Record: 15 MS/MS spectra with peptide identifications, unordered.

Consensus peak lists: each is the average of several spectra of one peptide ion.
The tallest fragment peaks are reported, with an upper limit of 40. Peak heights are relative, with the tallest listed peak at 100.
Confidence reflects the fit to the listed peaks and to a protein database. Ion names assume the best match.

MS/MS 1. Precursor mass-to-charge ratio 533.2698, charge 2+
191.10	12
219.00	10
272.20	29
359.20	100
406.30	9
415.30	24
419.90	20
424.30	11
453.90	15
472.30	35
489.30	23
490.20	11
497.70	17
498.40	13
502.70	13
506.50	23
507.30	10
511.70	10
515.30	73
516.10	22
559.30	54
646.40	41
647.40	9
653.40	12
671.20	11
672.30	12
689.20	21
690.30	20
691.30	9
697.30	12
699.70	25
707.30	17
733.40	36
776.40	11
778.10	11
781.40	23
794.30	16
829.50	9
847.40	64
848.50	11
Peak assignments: 359.20: y3, 847.40: y8, 559.30: y5, 646.40: y6, 733.40: y7, 472.30: y4, 272.20: y2, 707.30: b7, 497.70: y9++, 794.30: b8, 191.10: a2, 848.50: y8 isotope, 776.40: b8-H2O, 424.30: y8++, 219.00: b2, 647.40: y6 isotope
Potential peptides:
#1 AFNSSSISPR (0.99)
Molecular formula: C45H72N14O16 | Share of listed intensity explained: 52% | Protein: Probable coatomer subunit gamma (sec21, P87140) | Order taken from the database: P9-R10

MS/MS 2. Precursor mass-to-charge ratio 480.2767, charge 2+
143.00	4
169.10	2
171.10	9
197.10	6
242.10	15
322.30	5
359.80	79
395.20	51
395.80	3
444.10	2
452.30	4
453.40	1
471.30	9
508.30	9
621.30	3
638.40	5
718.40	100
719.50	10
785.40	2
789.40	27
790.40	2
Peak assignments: 718.40: y5, 359.80: y5++, 395.20: y6++, 789.40: y6, 242.10: b3, 719.50: y5 isotope, 508.30: y3, 471.30: parent-H2O++, 171.10: b2, 322.30: y2, 638.40: b6, 452.30: b5, 143.00: a2, 621.30: y4, 790.40: y6 isotope, 785.40: b7, 453.40: b5 isotope
Potential peptides:
#1 GLAPLWFR (0.99)
Molecular formula: C48H70N12O9 | Share of listed intensity explained: 97% | Protein: Probable mitochondrial phosphate carrier protein (SPBC1703.13c, Q9P7V8) | Order taken from the database: G1-L2

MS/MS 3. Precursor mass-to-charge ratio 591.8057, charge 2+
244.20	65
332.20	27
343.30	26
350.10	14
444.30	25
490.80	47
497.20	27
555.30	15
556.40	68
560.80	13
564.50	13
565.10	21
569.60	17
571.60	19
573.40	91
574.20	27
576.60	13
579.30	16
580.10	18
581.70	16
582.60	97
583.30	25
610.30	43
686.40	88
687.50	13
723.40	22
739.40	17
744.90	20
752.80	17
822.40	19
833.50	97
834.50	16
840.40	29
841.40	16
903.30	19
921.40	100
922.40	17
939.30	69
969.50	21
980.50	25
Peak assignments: 921.40: b8-H2O, 582.60: parent-H2O++, 833.50: y7, 573.40: y5, 686.40: y6, 244.20: y2, 490.80: y8++, 610.30: b5, 840.40: b7, 332.20: b3-H2O, 497.20: b4, 343.30: y3, 444.30: y4, 980.50: y8, 822.40: b7-H2O, 739.40: b6, 922.40: b8-H2O isotope, 834.50: y7 isotope, 841.40: b7 isotope, 555.30: y5-H2O, 350.10: b3, 687.50: y6 isotope
Potential peptides:
#1 DSFFLETVPK (0.99)
Molecular formula: C56H83N11O17 | Share of listed intensity explained: 68% | Protein: Vacuolar transporter chaperone complex subunit 4 (vtc4, P78810) | Order taken from the database: D1-S2, P9-K10

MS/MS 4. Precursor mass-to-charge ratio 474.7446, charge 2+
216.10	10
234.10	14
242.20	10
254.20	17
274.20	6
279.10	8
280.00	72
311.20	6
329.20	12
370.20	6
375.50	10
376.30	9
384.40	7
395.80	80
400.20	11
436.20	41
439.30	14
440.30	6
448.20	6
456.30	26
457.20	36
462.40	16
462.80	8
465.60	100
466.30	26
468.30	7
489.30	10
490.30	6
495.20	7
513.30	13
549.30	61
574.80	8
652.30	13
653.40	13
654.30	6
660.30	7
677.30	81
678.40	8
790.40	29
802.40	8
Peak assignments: 465.60: parent-H2O++, 677.30: y5, 395.80: y6++, 549.30: y4, 436.20: y3, 790.40: y6, 254.20: b3-H2O, 439.30: y7++, 513.30: b5, 400.20: b4, 678.40: y5 isotope, 802.40: b7, 660.30: y5-NH3, 495.20: b5-H2O
Potential peptides:
#1 ASIQLC[Carbamidomethyl]EK (0.99)
Molecular formula: C39H69N11O14S | Share of listed intensity explained: 57% | Protein: Putative endoplasmic reticulum metallopeptidase 1 (erm1, O94702) | Order taken from the database: C6-E7

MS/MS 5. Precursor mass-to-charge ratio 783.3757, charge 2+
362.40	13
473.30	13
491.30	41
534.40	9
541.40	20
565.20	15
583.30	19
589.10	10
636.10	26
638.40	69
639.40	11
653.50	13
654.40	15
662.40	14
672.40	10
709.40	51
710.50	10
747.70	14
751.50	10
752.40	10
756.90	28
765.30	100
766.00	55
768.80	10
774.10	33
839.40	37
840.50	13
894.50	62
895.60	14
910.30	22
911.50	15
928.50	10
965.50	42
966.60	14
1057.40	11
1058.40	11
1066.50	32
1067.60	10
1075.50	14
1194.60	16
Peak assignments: 638.40: y5, 894.50: y8, 709.40: y6, 965.50: y9, 491.30: y4, 839.40: b8-H2O, 774.10: parent-H2O++, 1066.50: y10, 583.30: b5-H2O, 1194.60: y11, 654.40: b6-H2O, 662.40: y12++, 966.60: y9 isotope, 895.60: y8 isotope, 1075.50: b10, 473.30: y4-H2O, 840.50: b8-H2O isotope, 653.50: y12-H2O++, 639.40: y5 isotope, 710.50: y6 isotope, 1067.60: y10 isotope, 672.40: b6, 928.50: b9
Potential peptides:
#1 ELEQTANAAFEQSK (0.99)
Molecular formula: C66H104N18O26 | Share of listed intensity explained: 60% | Protein: Transcription factor pcr1 (pcr1, Q09926) | Order taken from the database: E1-L2, N7-A8, E11-K14

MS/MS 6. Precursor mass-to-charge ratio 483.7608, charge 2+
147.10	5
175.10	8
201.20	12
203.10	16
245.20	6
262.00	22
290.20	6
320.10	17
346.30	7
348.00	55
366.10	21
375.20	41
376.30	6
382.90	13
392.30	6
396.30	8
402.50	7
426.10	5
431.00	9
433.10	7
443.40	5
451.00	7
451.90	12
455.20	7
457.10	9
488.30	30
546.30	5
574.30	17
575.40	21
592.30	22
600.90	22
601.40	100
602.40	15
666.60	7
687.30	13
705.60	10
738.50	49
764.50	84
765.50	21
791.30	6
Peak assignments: 601.40: y5, 764.50: y6, 375.20: y3, 488.30: y4, 262.00: y2, 592.30: b5, 366.10: b3, 765.50: y6 isotope, 574.30: b5-H2O, 203.10: b2, 602.40: y5 isotope, 382.90: y6++, 687.30: b6-H2O, 175.10: a2, 376.30: y3 isotope, 147.10: y1
Potential peptides:
#1 DSYLIIDK (0.99)
Molecular formula: C44H71N9O15 | Share of listed intensity explained: 59% | Protein: 26S proteasome regulatory subunit 6A (tbp1, O14126) | Order taken from the database: D1-S2

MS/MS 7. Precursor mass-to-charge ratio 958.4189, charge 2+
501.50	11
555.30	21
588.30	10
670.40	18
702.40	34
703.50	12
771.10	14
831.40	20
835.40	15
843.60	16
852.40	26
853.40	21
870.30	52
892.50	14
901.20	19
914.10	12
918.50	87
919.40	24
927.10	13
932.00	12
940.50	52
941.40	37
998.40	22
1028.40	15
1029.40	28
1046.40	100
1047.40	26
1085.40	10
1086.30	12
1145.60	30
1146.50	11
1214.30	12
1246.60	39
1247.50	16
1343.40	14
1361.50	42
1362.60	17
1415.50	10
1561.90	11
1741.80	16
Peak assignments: 1046.40: y8, 918.50: y7, 870.30: b8, 1361.50: y11, 1246.60: y10, 702.40: y5, 1145.60: y9, 1029.40: y8-NH3, 1047.40: y8 isotope, 852.40: b8-H2O or y14++, 919.40: y7 isotope, 998.40: b9, 555.30: b5, 831.40: y6, 901.20: y15++, 670.40: b6, 1362.60: y11 isotope, 1741.80: b15, 1247.50: y10 isotope, 843.60: y14-H2O++, 1028.40: y8-H2O, 703.50: y5 isotope, 1146.50: y9 isotope, 588.30: y4, 1085.40: b10, 1415.50: b13
Potential peptides:
#1 DPDNLDTVQSENSYYR (0.99)
Molecular formula: C80H118N22O33 | Share of listed intensity explained: 74% | Protein: Uncharacterized protein C9.08c (SPAC9.08c, Q9UT20) | Order taken from the database: P2-L5

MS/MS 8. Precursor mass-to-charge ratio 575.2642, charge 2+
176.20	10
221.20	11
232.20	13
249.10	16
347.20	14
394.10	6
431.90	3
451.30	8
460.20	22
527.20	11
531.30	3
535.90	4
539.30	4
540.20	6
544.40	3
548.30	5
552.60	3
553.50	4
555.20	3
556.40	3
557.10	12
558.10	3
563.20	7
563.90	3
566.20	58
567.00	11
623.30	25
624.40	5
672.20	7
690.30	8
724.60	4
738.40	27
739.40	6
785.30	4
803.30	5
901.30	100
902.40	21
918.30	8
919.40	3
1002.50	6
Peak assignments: 901.30: y7, 566.20: parent-H2O++, 738.40: y6, 623.30: y5, 460.20: y4, 902.40: y7 isotope, 249.10: b2, 347.20: y3, 232.20: y2, 527.20: b4, 221.20: a2, 451.30: y7++, 690.30: b5, 918.30: b7, 672.20: b5-H2O, 739.40: y6 isotope, 1002.50: y8, 394.10: b3-H2O, 803.30: b6, 624.40: y5 isotope, 785.30: b6-H2O, 919.40: b7 isotope
Potential peptides:
#1 FTYDYIDGR (0.99)
Molecular formula: C53H72N12O17 | Share of listed intensity explained: 81% | Protein: Putative ERAD-associated E3 ubiquitin-protein ligase component (SPBC28F2.08c, Q9USV0) | Order taken from the database: G8-R9

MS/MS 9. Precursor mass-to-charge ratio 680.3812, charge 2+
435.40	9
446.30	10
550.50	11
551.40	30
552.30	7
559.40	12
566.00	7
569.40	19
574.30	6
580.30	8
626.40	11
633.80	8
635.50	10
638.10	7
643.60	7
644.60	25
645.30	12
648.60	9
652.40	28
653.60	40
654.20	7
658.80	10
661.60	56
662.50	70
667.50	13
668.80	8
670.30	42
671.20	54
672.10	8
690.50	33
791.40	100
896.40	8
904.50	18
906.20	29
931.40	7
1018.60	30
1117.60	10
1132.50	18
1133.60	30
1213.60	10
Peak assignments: 791.40: y7, 671.20: parent-H2O++, 670.30: b6, 690.50: y6, 1018.60: y9, 551.40: b5-H2O, 652.40: b6-H2O, 569.40: b5, 904.50: y8, 559.40: y10++, 550.50: y10-H2O++, 1117.60: y10, 446.30: y4, 1213.60: b11, 896.40: b8-H2O
Potential peptides:
#1 EIVNLTPM[Oxidation]SVIK (0.99)
Molecular formula: C60H106N14O19S | Share of listed intensity explained: 49% | Protein: Mitochondrial intermembrane space import and assembly protein 40 (mia40, P87059) | Order taken from the database: E1-I2, P7-M8, S9-I11

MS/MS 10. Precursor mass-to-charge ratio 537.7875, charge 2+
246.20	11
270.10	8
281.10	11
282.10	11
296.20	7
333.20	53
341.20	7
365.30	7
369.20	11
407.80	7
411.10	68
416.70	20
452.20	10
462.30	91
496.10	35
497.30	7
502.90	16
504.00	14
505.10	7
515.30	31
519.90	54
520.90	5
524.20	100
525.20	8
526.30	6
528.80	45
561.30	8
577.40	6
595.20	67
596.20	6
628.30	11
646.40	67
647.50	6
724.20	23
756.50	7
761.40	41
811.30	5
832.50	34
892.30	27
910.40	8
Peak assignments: 462.30: y4, 646.40: y6, 333.20: y3, 528.80: parent-H2O++, 761.40: y7, 832.50: y8, 416.70: y8++, 246.20: y2, 628.30: y6-H2O, 910.40: b9-H2O, 296.20: b3-H2O, 407.80: y8-H2O++, 647.50: y6 isotope, 811.30: b8-H2O
Potential peptides:
#1 ELADLAESVK (0.99)
Molecular formula: C46H79N11O18 | Share of listed intensity explained: 42% | Protein: Vigilin 1 (vgl1, O59810) | Order taken from the database: E1-L2, L5-A6, V9-K10

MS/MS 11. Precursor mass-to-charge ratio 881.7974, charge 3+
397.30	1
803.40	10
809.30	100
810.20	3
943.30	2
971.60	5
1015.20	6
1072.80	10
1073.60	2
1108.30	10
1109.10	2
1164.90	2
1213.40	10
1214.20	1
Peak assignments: 809.30: y22+++, 1072.80: y19++, 1108.30: y20++, 803.40: y22-H2O+++, 1213.40: y22++, 1015.20: y18++, 971.60: y17++, 943.30: y16++, 1164.90: y21++
Potential peptides:
#1 AFPLADSGLTQQILDLVQQASHYK (0.90)
Molecular formula: C119H187N31O37 | Share of listed intensity explained: 95% | Protein: 13 kDa ribonucleoprotein-associated protein (snu13, O74690) | Order taken from the database: A1-F2, L9-K24

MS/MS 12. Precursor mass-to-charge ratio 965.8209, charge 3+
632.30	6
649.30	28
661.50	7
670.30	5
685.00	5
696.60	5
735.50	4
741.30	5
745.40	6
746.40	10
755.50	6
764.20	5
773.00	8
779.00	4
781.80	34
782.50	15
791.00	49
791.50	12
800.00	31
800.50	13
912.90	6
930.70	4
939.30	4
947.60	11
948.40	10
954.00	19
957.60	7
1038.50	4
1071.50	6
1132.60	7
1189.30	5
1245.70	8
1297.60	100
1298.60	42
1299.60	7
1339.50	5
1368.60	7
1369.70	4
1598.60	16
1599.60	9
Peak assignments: 1297.60: y12, 791.00: b16-H2O++, 1298.60: y12 isotope, 800.00: b16++, 649.30: y12++, 1598.60: b16, 1599.60: b16 isotope, 1245.70: b24++, 1368.60: y13, 1132.60: b22++, 957.60: y9, 755.50: b15-H2O++, 745.40: y7, 1071.50: y10, 632.30: y6, 912.90: b18++, 685.00: y13++, 1189.30: b23++, 1339.50: b13, 764.20: b15++, 670.30: b13++, 735.50: y14++, 1038.50: b10, 939.30: b9, 779.00: y15++, 1369.70: y13 isotope
Potential peptides:
#1 ATLEGHSGWVTSLSTAPENPDILLSGSR (0.90)
Molecular formula: C125H199N35O44 | Share of listed intensity explained: 70% | Protein: Small ribosomal subunit protein RACK1 (cpc2, Q10281) | Order taken from the database: A1-W9, T11-L13, P17-E18, P20-D21, S25-R28

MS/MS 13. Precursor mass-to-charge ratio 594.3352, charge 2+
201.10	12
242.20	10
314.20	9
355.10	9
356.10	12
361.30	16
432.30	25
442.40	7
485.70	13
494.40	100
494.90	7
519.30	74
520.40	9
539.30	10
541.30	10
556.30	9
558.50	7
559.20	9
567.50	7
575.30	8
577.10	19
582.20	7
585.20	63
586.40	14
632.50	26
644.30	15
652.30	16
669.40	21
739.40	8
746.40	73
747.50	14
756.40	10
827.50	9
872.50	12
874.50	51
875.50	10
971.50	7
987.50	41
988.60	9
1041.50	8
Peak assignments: 494.40: y9++, 519.30: y5, 746.40: y7, 585.20: parent-H2O++, 874.50: y8, 987.50: y9, 632.50: y6, 432.30: y4, 669.40: b6, 361.30: y3, 652.30: b6-NH3, 747.50: y7 isotope, 201.10: b2, 756.40: b7, 242.20: y2-H2O, 875.50: y8 isotope, 539.30: b5-NH3, 827.50: b8, 314.20: b3, 556.30: b5, 988.60: y9 isotope, 520.40: y5 isotope, 739.40: b7-NH3, 1041.50: b10, 442.40: b4
Potential peptides:
#1 AELQNLSATLK (0.99)
Molecular formula: C51H90N14O18 | Share of listed intensity explained: 80% | Protein: ATP synthase subunit d, mitochondrial (atp7, O94390) | Order taken from the database: A1-E2, T9-L10

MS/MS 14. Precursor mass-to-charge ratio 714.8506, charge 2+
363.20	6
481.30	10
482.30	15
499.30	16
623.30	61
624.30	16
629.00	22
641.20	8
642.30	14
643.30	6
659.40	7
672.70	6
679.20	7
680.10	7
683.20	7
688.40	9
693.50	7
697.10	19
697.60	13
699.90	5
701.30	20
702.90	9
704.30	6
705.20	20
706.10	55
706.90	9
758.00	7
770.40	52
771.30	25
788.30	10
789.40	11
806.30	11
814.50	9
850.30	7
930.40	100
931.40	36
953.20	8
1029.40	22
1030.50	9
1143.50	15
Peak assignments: 930.40: y7, 623.30: y5, 706.10: parent-H2O++, 770.40: y6, 931.40: y7 isotope, 771.30: y6 isotope, 1029.40: y8, 629.00: y10++, 624.30: y5 isotope, 499.30: b5, 482.30: b5-NH3, 1143.50: y9, 642.30: b6-NH3, 789.40: b7-NH3, 806.30: b7, 788.30: b7-H2O, 481.30: b5-H2O, 1030.50: y8 isotope, 641.20: b6-H2O, 659.40: b6, 679.20: y11++, 643.30: b6-NH3 isotope, 363.20: y3
Potential peptides:
#1 ATLNVC[Carbamidomethyl]FPYTSR (0.99)
Molecular formula: C63H97N17O19S | Share of listed intensity explained: 76% | Protein: Dehydrodolichyl diphosphate synthase complex subunit SPAC4D7.04c (SPAC4D7.04c, O14171) | Order taken from the database: P8-Y9, T10-R12

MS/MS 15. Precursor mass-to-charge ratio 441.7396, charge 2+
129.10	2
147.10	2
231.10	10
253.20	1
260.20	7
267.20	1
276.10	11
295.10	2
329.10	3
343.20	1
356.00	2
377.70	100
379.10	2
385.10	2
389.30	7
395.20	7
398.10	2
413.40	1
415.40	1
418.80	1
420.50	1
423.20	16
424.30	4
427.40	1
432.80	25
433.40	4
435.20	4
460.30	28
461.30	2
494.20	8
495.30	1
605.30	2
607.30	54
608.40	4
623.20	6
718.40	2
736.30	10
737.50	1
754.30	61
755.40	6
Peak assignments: 377.70: y6++, 754.30: y6, 607.30: y5, 460.30: y4, 432.80: parent-H2O++, 423.20: b4, 276.10: b3, 736.30: b7, 231.10: y4++, 494.20: b5, 395.20: a4, 260.20: y2, 389.30: y3, 755.40: y6 isotope, 623.20: b6, 424.30: b4 isotope, 608.40: y5 isotope, 605.30: b6-H2O, 295.10: y5-H2O++, 147.10: y1, 461.30: y4 isotope, 495.30: b5 isotope
Potential peptides:
#1 GAFFAELK (0.99)
Molecular formula: C43H63N9O11 | Share of listed intensity explained: 92% | Protein: Probable DNA-directed RNA polymerase I subunit RPA2 (rpa2, Q9P7X8) | Order taken from the database: G1-A2

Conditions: Sample organism: Schizosaccharomyces pombe. Ion dissociation was performed by CID. Fragment m/z values are accurate only to about 0.5.